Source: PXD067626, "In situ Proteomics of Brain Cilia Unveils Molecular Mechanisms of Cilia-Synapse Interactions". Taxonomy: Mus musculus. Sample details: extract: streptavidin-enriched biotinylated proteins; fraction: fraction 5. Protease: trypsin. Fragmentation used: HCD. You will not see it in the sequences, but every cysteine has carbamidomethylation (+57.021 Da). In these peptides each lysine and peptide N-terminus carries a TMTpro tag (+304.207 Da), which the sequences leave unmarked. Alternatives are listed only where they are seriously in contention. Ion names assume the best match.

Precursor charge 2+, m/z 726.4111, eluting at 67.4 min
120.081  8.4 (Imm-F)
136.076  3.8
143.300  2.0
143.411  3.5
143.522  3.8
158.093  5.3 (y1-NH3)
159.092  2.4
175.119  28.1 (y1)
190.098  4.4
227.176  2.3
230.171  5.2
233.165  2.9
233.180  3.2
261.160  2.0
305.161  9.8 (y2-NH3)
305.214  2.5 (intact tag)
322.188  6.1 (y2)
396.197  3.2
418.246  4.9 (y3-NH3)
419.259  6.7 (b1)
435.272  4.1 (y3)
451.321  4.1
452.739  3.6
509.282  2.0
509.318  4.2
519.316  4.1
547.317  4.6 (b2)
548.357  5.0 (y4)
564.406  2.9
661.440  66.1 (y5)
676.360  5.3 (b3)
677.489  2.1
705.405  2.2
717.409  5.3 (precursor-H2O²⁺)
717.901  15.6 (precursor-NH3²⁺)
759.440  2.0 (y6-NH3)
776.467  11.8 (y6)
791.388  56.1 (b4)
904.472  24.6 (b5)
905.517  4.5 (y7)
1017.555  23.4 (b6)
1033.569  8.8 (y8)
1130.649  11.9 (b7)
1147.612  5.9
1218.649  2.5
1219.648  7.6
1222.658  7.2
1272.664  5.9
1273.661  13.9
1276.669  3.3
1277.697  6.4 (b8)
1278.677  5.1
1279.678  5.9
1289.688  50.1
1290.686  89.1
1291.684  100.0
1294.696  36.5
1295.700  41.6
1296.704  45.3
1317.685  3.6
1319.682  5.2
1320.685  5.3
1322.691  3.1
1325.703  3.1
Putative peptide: NQEDILLFR (confident)
PTMs: only the fixed ones | Calculated mass: 1450.8105 Da | Bond coverage: 8 of 8 | Protein match: UPF3 regulator of nonsense transcripts homolog B (yeast) (Upf3b, Q3ULL6) | Species: Mus musculus | Neutral mass: 1450.808 Da